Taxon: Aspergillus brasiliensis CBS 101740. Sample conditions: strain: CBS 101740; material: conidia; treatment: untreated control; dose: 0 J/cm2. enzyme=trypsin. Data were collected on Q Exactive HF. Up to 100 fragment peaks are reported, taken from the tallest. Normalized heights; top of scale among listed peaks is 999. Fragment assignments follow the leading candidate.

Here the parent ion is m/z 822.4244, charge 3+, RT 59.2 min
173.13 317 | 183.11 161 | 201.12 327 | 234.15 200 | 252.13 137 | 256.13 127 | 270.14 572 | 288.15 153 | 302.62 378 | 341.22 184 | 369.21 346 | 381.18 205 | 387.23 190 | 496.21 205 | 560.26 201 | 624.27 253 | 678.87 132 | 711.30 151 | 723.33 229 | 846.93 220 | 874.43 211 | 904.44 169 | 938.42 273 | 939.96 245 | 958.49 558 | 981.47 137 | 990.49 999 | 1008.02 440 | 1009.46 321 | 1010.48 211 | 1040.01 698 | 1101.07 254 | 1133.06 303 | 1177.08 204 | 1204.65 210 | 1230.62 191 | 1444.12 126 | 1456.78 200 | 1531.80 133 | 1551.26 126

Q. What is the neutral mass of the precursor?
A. The expression (m/z − 1.00728) × 3 evaluates to 2464.251 Da.

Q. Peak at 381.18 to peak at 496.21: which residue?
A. The separation is 115.03, consistent with aspartate (D) at residue mass 115.03.

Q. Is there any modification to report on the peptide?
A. Yes. What should be reported: oxidation on M21.

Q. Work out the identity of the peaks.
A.
173.13  a2
183.11  b2-H2O
201.12  b2
234.15  y2
270.14  b3-H2O
288.15  b3
369.21  b4-H2O
381.18  y3
387.23  b4
496.21  y4
624.27  y5
723.33  y6
846.93  y15++
874.43  y8-CH4SO
904.44  y16++
938.42  y8
939.96  y17++
958.49  y18-CH4SO++
981.47  y18-H2O++
990.49  y18++
1008.02  y19-CH4SO++
1009.46  y9
1040.01  y19++
1101.07  y21-CH4SO++
1133.06  y21++
1230.62  b12
1456.78  b14

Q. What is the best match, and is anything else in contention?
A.
1. LSSVVTADVSRDILASQVQDM[+15.9949]SK (0.99)

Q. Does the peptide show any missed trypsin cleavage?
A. Cleavage was missed after R11, for a total of 1.

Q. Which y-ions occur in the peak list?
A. y2, y3, y4, y5, y6, y8, y9, y15, y16, y17, y18, y19 and y21.

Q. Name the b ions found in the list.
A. b2, b3, b4, b12 and b14.